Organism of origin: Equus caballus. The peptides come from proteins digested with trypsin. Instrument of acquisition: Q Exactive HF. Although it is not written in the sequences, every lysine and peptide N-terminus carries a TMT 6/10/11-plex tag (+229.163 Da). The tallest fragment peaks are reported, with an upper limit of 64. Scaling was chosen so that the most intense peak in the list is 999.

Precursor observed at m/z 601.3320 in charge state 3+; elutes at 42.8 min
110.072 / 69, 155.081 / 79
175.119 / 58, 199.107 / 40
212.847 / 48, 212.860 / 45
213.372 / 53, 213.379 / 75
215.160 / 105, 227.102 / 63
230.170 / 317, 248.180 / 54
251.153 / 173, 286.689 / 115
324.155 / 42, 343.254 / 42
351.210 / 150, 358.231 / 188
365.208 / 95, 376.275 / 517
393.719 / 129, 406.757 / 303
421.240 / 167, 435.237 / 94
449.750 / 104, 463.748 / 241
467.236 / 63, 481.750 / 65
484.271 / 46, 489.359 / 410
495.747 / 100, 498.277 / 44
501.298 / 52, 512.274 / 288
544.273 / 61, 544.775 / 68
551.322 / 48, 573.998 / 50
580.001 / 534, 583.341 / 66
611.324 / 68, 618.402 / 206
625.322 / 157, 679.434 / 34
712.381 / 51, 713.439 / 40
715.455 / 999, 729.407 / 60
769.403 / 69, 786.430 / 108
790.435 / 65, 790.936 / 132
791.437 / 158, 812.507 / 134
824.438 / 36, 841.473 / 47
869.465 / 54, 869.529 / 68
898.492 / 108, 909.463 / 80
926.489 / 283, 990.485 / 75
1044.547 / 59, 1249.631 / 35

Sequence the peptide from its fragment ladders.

Since the precursor at m/z 601.3320 has charge 3+, its neutral mass is 1800.974 Da.

y ions: C-terminus first, starting mass water plus a proton (19.018):
y1 376.275: +357.257 = K(+229.16)
y2 489.359: +113.084 = L/I
y3 618.402: +129.043 = E
y4 715.455: +97.053 = P
y5 812.507: +97.052 = P
y6 869.529: +57.022 = G
From the last y ion to the whole peptide (MH+): 932.45 = an open gap

b-ion ladder, read starting at the N-terminus, from a single proton (1.007):
b2 501.298: +500.291 = perhaps D + R, after taking off the terminal +229.16 (order unknown)
b4 729.407: +228.109 = perhaps D + L/I, or E + V, or M + P (order unknown)
b5 786.430: +57.023 = G
b7 990.485: +204.055 = perhaps C + T, or G + M(+15.99) (order unknown)

b 786.430 plus y 869.529 differs from the neutral mass plus two protons by 147.03 = M(+15.99)

Partial sequence: (500.291 Da)(228.109 Da)GM[Oxidation]GPPELK. L = Leu or Ile.

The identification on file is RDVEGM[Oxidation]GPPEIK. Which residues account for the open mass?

500.291: [TMT6plex]-RD, 500.291 by calculation
228.109: VE, 228.111 by calculation
The peptide's calculated mass is 1800.981 Da.

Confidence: very high
Identified fragments: y4 = 715.455 | precursor-CH4SO(3+) = 580.001 | y1 = 376.275 | y2 = 489.359 | tag ion = 230.170 | y5(2+) = 406.757 | b7-CH4SO = 926.489 | y3 = 618.402 | y4(2+) = 358.231 | b2(2+) = 251.153 | y5 = 812.507 | b5(2+) = 393.719 | b5 = 786.430 | b7(2+) = 495.747 | b4(2+) = 365.208 | int(GP) = 155.081 | b7 = 990.485 | b5-NH3 = 769.403 | b8(2+)+i = 544.775 | y6 = 869.529 | b3-NH3 = 583.341 | b6(2+) = 467.236 | int(PE) = 227.102 | b8(2+) = 544.273 | b4 = 729.407 | b6-CH4SO = 869.465 | b2 = 501.298 | b4-NH3 = 712.381 | b2-NH3 = 484.271 | int(PPE) = 324.155 | int(PE-CO) = 199.107 | b10-CH4SO = 1249.631